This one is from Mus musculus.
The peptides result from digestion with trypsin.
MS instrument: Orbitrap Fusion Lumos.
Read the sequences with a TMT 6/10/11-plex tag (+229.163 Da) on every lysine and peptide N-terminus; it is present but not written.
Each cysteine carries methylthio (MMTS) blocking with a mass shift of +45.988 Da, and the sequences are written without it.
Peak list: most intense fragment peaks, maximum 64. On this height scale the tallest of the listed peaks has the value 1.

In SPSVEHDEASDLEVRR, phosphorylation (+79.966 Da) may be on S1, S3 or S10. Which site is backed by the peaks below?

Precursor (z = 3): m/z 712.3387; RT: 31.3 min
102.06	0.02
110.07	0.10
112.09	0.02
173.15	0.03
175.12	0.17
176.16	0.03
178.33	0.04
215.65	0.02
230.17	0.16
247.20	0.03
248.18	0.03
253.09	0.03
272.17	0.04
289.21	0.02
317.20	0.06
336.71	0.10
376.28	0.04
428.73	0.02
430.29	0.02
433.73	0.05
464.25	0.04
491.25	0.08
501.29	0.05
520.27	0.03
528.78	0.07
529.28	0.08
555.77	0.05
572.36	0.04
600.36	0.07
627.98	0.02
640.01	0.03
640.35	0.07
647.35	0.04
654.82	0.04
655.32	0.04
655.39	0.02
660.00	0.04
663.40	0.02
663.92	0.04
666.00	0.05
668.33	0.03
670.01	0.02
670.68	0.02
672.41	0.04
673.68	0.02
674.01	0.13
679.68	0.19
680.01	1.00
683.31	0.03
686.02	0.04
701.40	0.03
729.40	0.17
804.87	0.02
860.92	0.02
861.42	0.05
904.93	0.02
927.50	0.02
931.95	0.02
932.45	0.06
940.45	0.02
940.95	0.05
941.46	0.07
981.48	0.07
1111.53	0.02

The answer is S10, corresponding to SPSVEHDEAS(+79.97)DLEVRR. The ions b7^2+ at 491.25, b4 at 600.36 and b5 at 729.40 fit S10 and not S3. What is seen for b7^2+ at 491.25, b4 at 600.36 and b5 at 729.40 fits S10 and does not fit S1.

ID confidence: 0.99
Ions assigned: y1 = 175.12; y3 = 430.29; y3^2+ = 215.65; y5 = 672.41; y5^2+ = 336.71; b1 = 317.20; b3 = 501.29; b4 = 600.36; b5 = 729.40; b6^2+ = 433.73; b7 = 981.48; b7^2+ = 491.25; b8^2+ = 555.77; y5-17 = 655.39; y7-98^2+ = 428.73; y8-98 = 927.50; y8-98^2+ = 464.25; y9-98^2+ = 528.78; y11-98^2+ = 654.82; y15-98^2+ = 860.92; b11-98^2+ = 683.31; a1 = 289.21; a4 = 572.36; a5 = 701.40; parent-98^3+ = 679.68; imm E = 102.06; imm H = 110.07; imm R-17 = 112.09; tag ion = 230.17; y9-98^2+ isotope = 529.28; y11-98^2+ isotope = 655.32